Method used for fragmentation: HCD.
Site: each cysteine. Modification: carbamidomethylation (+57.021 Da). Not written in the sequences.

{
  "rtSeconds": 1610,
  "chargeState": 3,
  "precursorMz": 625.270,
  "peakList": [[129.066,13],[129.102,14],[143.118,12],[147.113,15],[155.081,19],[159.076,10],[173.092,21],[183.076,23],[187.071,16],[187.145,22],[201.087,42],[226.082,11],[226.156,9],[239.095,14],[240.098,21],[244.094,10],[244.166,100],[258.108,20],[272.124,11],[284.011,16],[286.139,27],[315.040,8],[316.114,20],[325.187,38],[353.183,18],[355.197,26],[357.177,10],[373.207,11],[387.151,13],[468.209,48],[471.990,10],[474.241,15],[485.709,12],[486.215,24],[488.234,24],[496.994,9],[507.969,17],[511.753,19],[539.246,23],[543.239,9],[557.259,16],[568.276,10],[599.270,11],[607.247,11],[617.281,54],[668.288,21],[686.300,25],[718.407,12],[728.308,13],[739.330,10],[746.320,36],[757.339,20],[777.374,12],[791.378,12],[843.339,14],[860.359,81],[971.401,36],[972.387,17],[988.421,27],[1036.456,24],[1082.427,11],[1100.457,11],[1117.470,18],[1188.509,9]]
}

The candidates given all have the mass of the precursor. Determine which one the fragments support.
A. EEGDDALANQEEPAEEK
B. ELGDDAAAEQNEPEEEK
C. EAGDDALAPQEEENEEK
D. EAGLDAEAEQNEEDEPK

It is D, EAGLDAEAEQNEEDEPK.

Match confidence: very high
Marked peaks:
y_1	147.113
y_2	244.166
y_3	373.207
y_4	488.234
y_5	617.281
y_6	746.320
y_7	860.359
y_8	988.421
y_9	1117.470
y_10	1188.509
b_2	201.087
b_3	258.108
b_5	486.215
b_6	557.259
b_7	686.300
b_8	757.339
y_1-18	129.102
y_2-18	226.156
y_3-18	355.197
y_5-18	599.270
y_6-18	728.308
y_7-17	843.339
y_8-17	971.401
y_8-18^2+	485.709
b_2-18	183.076
b_3-18	240.098
b_4-18	353.183
b_5-18	468.209
b_6-18	539.246
b_7-18	668.288
b_8-18	739.330
a_2	173.092
AG internal	129.066
DA-28 internal	159.076
DA internal	187.071
NE-18 internal	226.082
NE internal	244.094
AEA internal	272.124
GLD internal	286.139
DAE internal	316.114
AGLD internal	357.177
DAEA internal	387.151